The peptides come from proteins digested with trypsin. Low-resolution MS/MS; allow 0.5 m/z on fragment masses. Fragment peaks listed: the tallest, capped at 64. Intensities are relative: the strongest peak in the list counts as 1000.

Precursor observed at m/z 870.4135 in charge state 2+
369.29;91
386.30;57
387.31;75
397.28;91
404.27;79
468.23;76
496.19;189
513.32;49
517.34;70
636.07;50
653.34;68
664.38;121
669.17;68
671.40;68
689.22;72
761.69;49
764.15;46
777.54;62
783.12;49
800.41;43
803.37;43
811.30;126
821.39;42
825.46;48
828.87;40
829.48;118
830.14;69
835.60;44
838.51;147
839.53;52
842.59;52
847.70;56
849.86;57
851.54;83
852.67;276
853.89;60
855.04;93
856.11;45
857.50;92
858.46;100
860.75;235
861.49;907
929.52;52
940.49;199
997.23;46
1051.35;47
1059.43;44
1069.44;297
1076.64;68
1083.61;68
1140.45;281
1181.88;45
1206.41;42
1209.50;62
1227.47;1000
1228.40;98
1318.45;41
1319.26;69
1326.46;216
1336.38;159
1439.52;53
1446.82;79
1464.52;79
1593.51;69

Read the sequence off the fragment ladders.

A precursor at m/z 870.4135 with charge 2+ means a neutral mass of 1738.812 Da.

y series, reading in from the C-terminus, initial value water plus a proton (19.018):
y? 404.27: +385.25 = an unresolved gap
y? 517.34: +113.07 = L/I
y? 664.38: +147.04 = F
y? 811.30: +146.92 = a gap consistent with F, or M(+15.99)
y? 940.49: +129.19 = E
y? 1069.44: +128.95 = E
y? 1140.45: +71.01 = A
y? 1227.47: +87.02 = S
y? 1326.46: +98.99 = V
y? 1439.52: +113.06 = L/I
Beyond the last y ion, up to the whole peptide (MH+): 300.30 = tentatively H + Y, or N + W, order unknown

b series, read from the N-terminus, starting from a proton (1.007):
b? 513.32: +512.31 = an unresolved gap
b? 671.40: +158.08 = tentatively A + S, or G + T, order unknown
b? 800.41: +129.01 = E
b? 929.52: +129.11 = E
b? 1336.38: +406.86 = an unresolved gap
b? 1464.52: +128.14 = K/Q
Last b ion to MH+ minus water: 257.29 = tentatively A + W, or E + K/Q, or R + T, order unknown

Sequence with mass gaps: <gap 300.30>LVSAEE<gap 146.92>FL(K/Q)<gap 257.29>. L is written for L/I.

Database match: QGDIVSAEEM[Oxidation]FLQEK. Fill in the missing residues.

300.30 Da is QGD, whose residues add up to 300.107.
146.92 Da is M[Oxidation], whose residues add up to 147.035.
257.29 Da is EK, whose residues add up to 257.138.
The whole peptide comes to 1738.808 Da, against 1738.812 measured.

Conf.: 99%
Labelled peaks:
ion	m/z
y3	404.27
y4	517.34
y5	664.38
y6	811.30
y7	940.49
y8	1069.44
y9	1140.45
y10	1227.47
y11	1326.46
y12	1439.52
b5	513.32
b7	671.40
b8	800.41
b9	929.52
b12	1336.38
b13	1464.52
y8-18	1051.35
y10-18	1209.50
b4-17	397.28
b5-17	496.19
b7-18	653.34
b10-17	1059.43
b11-17	1206.41
b12-18	1318.45
precursor-18^2	861.49
y10 13C	1228.40